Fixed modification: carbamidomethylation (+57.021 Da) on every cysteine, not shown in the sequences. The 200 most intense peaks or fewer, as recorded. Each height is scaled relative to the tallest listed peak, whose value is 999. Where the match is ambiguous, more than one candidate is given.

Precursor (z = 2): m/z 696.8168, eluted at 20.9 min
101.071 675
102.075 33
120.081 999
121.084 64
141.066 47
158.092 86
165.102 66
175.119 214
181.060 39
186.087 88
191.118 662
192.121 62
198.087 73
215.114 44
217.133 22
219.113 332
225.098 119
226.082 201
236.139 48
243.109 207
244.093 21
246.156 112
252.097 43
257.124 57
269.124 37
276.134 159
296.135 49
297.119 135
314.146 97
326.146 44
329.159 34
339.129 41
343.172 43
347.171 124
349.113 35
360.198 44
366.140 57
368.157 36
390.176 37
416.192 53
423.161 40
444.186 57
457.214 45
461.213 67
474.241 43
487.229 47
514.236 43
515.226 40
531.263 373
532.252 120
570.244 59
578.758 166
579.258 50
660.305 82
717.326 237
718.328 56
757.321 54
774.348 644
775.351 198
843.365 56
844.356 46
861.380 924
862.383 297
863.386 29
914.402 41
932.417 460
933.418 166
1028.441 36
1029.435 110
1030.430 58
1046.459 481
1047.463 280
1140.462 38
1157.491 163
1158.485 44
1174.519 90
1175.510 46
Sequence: AFQNASGGEGNNAR, high, 99%
Formula: C55H85N21O22 | Monoisotopic mass: 1391.6178 Da | Error: +0.9 ppm | Explained intensity: 89% | Bonds covered: 12 of 13 | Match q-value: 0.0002 | Protein match: DUF1517 domain-containing protein (Synpcc7942_1059, Q31PD0) | Residues: 103-116 | Neutral mass: 1391.619 Da | Residues whose order the peaks leave open: A1-F2
Peak identities: 120.081: imm. F; 861.380: y(9)+; 101.071: imm. Q; 191.118: a(2)+; 774.348: y(8)+; 1046.459: y(11)+; 932.417: y(10)+; 531.263: y(5)+; 219.113: b(2)+; 862.383: y(9)+ iso1; 1047.463: y(11)+ iso1; 717.326: y(7)+; 175.119: y(1)+; 243.109: internal QN; 226.082: internal GGE-H2O; 775.351: y(8)+ iso1; 933.418: y(10)+ iso1; 578.758: y(12)-H2O++; 1157.491: y(12)-NH3+; 276.134: internal FQ; 347.171: b(3)+; 532.252: b(5)+; 246.156: y(2)+; 1029.435: y(11)-NH3+; 314.146: internal QNA; 1174.519: y(12)+; 186.087: internal NA; 158.092: y(1)-NH3+; 660.305: y(6)+; 461.213: b(4)+; 121.084: imm. F iso1; 192.121: a(2)+ iso1; 1030.430: y(11)-NH3+ iso1; 444.186: b(4)-NH3+; 843.365: y(9)-H2O+; 718.328: y(7)+ iso1; 757.321: y(8)-NH3+; 579.258: y(12)-H2O++ iso1; 844.356: b(9)-H2O+; 457.214: y(4)-NH3+; 1158.485: y(12)-NH3+ iso1; 215.114: internal QN-CO; 360.198: y(3)+; 474.241: y(4)+; 514.236: b(5)-H2O+; 343.172: y(3)-NH3+; 914.402: y(10)-H2O+; 515.226: b(5)-NH3+; 390.176: internal FQN; 1028.441: y(11)-H2O+; 329.159: b(3)-H2O+; 102.075: imm. Q iso1; 863.386: y(9)+ iso2; 244.093: internal GGE

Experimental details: The sample originates from Synechococcus elongatus PCC 7942 = FACHB-805. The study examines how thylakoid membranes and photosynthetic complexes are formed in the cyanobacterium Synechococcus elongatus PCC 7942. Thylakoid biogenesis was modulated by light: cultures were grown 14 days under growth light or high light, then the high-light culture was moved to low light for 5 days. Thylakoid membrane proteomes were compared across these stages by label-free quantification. Sample conditions: strain: PCC 7942; material: isolated thylakoid membranes; genotype: wild type; medium: BG11; treatment: growth light (40 µmol photons m-2 s-1); time: 14 days. Protease: trypsin. MS used: Q Exactive.